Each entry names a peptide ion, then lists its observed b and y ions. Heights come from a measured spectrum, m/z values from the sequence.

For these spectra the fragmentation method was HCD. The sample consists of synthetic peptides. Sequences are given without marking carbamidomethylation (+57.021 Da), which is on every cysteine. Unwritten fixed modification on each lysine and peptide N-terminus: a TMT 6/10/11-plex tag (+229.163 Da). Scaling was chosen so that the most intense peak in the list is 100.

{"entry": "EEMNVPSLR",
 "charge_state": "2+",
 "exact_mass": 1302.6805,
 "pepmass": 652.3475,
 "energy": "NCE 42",
 "mz_values": [175.119, 288.203, 359.213, 472.288, 488.255, 571.356, 619.296, 685.399, 733.339, 816.440, 832.407, 929.460, 945.482, 1016.492, 1129.576],
 "intensity_values": [79, 9, 25, 36, 46, 9, 32, 6, 100, 16, 33, 4, 19, 5, 6],
 "annotation": ["y1", "y2", "b1", "y4", "b2", "y5", "b3", "y6", "b4", "y7", "b5", "b6", "y8", "b7", "b8"]}

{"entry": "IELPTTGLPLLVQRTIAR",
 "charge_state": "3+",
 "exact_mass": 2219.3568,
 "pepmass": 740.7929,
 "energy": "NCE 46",
 "mz_values": [175.119, 246.156, 343.254, 359.240, 460.288, 472.297, 478.804, 535.346, 583.872, 585.381, 616.389, 640.414, 668.925, 682.434, 719.449, 744.448, 783.481, 818.499, 843.516, 875.041, 884.529, 939.562, 941.551, 956.600, 1054.635, 1166.737],
 "intensity_values": [35, 6, 35, 4, 9, 100, 2, 1, 8, 78, 1, 1, 1, 3, 2, 2, 9, 6, 1, 1, 3, 10, 15, 1, 5, 3],
 "annotation": ["y1", "y2", "b1", "y3", "y4", "b2", "y8(2+)", "y9(2+)", "y10(2+)", "b3", "y5", "y11(2+)", "y12(2+)", "b4", "y13(2+)", "y6", "b5", "y15(2+)", "y7", "y16(2+)", "b6", "y17(2+)", "b7", "y8", "b8", "y10"]}

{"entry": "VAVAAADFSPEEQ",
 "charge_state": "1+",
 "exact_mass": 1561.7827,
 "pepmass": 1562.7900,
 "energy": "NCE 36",
 "mz_values": [147.076, 276.119, 329.239, 400.276, 499.344, 502.214, 570.381, 589.246, 641.418, 712.456, 827.482, 974.551, 1061.583],
 "intensity_values": [4, 3, 54, 100, 84, 13, 82, 2, 51, 18, 73, 12, 8],
 "annotation": ["y1", "y2", "b1", "b2", "b3", "y4", "b4", "y5", "b5", "b6", "b7", "b8", "b9"]}

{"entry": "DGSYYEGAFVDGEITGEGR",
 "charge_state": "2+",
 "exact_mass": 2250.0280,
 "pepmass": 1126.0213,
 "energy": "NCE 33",
 "mz_values": [175.119, 232.140, 345.197, 361.183, 402.219, 418.204, 489.251, 519.252, 632.336, 652.314, 761.379, 815.377, 818.400, 933.427, 944.420, 1001.441, 1032.496, 1072.479, 1179.564, 1219.547, 1250.601, 1307.623, 1318.615, 1433.642, 1436.665, 1490.664, 1599.729, 1619.706, 1906.845],
 "intensity_values": [9, 26, 33, 2, 9, 9, 20, 10, 17, 25, 2, 20, 100, 10, 31, 11, 6, 18, 9, 11, 3, 17, 7, 25, 7, 2, 4, 4, 4],
 "annotation": ["y1", "y2", "b1", "y3", "b2", "y4", "b3", "y5", "y6", "b4", "y7", "b5", "y8", "y9", "b6", "b7", "y10", "b8", "y11", "b9", "y12", "y13", "b10", "b11", "y14", "b12", "y15", "b13", "y18"]}

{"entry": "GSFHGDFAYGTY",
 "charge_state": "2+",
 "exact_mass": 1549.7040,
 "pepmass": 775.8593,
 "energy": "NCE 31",
 "mz_values": [182.081, 283.129, 340.150, 374.224, 415.703, 489.238, 503.214, 521.292, 524.756, 606.288, 634.799, 658.351, 715.372, 830.399, 977.468, 1048.505, 1211.568, 1268.590],
 "intensity_values": [8, 7, 1, 4, 100, 91, 1, 16, 97, 9, 14, 16, 4, 27, 15, 23, 5, 3],
 "annotation": ["y1", "y2", "y3", "b2", "b6(2+)", "b7(2+)", "y4", "b3", "b8(2+)", "b9(2+)", "b10(2+)", "b4", "b5", "b6", "b7", "b8", "b9", "b10"]}

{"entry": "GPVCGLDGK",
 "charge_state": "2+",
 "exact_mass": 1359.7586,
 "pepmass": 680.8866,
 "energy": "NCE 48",
 "mz_values": [287.192, 376.276, 384.244, 433.297, 483.313, 548.324, 643.344, 661.408, 700.365, 718.430, 813.449, 878.460, 928.476, 977.529],
 "intensity_values": [72, 18, 21, 100, 24, 18, 14, 7, 15, 14, 4, 10, 16, 3],
 "annotation": ["b1", "y1", "b2", "y2", "b3", "y3", "b4", "y4", "b5", "y5", "b6", "y6", "b7", "y7"]}

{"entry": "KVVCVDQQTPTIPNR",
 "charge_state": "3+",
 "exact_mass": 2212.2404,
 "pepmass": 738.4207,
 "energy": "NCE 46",
 "mz_values": [175.119, 289.162, 294.218, 343.752, 386.215, 393.286, 473.301, 499.299, 522.836, 580.349, 587.428, 600.346, 644.378, 686.497, 697.399, 708.408, 785.565, 798.447, 926.505, 945.596, 1044.664, 1054.564, 1159.691, 1169.591, 1287.750, 1428.690],
 "intensity_values": [76, 6, 66, 71, 92, 65, 67, 22, 15, 100, 67, 20, 18, 31, 59, 4, 18, 12, 6, 8, 2, 12, 15, 4, 2, 2],
 "annotation": ["y1", "y2", "b1(2+)", "b2(2+)", "y3", "b3(2+)", "b4(2+)", "y4", "b5(2+)", "b6(2+)", "b1", "y5", "b7(2+)", "b2", "y6", "b8(2+)", "b3", "y7", "y8", "b4", "b5", "y9", "b6", "y10", "b7", "y12"]}

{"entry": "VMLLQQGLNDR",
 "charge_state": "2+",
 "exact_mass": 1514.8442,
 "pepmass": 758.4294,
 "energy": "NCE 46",
 "mz_values": [175.119, 290.146, 329.239, 404.189, 460.279, 517.273, 573.363, 574.294, 686.447, 702.353, 814.506, 830.411, 942.564, 943.496, 999.586, 1056.580, 1187.620],
 "intensity_values": [88, 8, 86, 6, 100, 4, 86, 7, 34, 4, 11, 3, 2, 5, 2, 4, 6],
 "annotation": ["y1", "y2", "b1", "y3", "b2", "y4", "b3", "y5", "b4", "y6", "b5", "y7", "b6", "y8", "b7", "y9", "y10"]}